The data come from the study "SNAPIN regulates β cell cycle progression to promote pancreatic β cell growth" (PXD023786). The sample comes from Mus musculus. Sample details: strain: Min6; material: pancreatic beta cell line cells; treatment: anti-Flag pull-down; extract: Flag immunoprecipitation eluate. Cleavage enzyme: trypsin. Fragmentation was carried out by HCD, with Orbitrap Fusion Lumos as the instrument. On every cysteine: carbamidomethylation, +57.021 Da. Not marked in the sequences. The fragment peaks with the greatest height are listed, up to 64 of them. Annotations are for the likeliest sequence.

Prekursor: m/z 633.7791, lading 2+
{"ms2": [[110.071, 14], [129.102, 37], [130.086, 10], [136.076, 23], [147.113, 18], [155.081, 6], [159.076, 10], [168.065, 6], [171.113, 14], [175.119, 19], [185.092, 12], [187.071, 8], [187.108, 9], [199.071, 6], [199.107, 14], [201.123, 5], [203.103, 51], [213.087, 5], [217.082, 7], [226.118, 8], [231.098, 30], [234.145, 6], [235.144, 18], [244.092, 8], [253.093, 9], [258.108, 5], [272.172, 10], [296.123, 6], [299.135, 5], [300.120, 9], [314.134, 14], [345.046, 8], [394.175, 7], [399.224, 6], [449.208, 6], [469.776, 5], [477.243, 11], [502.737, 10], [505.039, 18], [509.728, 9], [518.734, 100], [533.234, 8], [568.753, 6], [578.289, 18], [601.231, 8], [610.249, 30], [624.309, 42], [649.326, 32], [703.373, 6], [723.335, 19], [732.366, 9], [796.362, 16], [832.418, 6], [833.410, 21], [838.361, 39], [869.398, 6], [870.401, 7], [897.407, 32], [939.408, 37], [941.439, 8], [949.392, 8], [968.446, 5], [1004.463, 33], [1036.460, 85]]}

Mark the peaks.
147.113 y1 +K
394.175 y3 +SC
610.249 y5 +SE
723.335 y6 +I
838.361 y7 +D
939.408 y8 +T
1036.460 y9 +P
518.734 y9++
231.098 b2 +TE
129.102 y1-H2O
130.086 y1-NH3
509.728 y9-H2O++
213.087 b2-H2O
203.103 a2
171.113 int. PT-CO
199.071 int. TD-H2O
199.107 int. PT
201.123 int. IS
217.082 int. TD
296.123 int. PTD-H2O
314.134 int. PTD

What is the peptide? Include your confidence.
TEPTDISESCK
Estimated confidence: very strong

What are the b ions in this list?
b2.

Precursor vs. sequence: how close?
The m/z calculates to 633.7796, so the error is -0.7 ppm.

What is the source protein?
E3 ubiquitin-protein ligase TRIM33 (Trim33, Q99PP7), residues 855 to 865.